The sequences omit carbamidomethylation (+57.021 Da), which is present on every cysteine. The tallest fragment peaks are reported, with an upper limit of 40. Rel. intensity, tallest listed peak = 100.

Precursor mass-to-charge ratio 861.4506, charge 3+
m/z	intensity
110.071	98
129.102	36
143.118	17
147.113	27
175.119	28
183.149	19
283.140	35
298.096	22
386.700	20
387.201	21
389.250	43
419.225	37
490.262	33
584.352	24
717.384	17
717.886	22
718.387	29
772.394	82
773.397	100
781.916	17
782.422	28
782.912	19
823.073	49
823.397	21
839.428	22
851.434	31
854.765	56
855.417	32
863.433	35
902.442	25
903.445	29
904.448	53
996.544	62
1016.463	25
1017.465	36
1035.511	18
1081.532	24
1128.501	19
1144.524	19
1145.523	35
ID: RLSNLPTVDPIAVCHELYN[Deamidated]TIR
ID confidence: very low
Fragment ions:
* 110.07 = Imm-H
* 175.12 = y1
* 389.25 = y3
* 490.26 = b9-NH3++
* 584.35 = b5
* 996.54 = b9

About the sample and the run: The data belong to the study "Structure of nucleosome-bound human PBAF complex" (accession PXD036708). Sample: Homo sapiens. The sample: strain: Expi293F; material: purified recombinant PBAF complex bound to acetylated nucleosome; treatment: DSS cross-linking with ADP-BeF3. Proteins were proteolysed with trypsin. The instrument in this experiment was Q Exactive; ions were fragmented by HCD.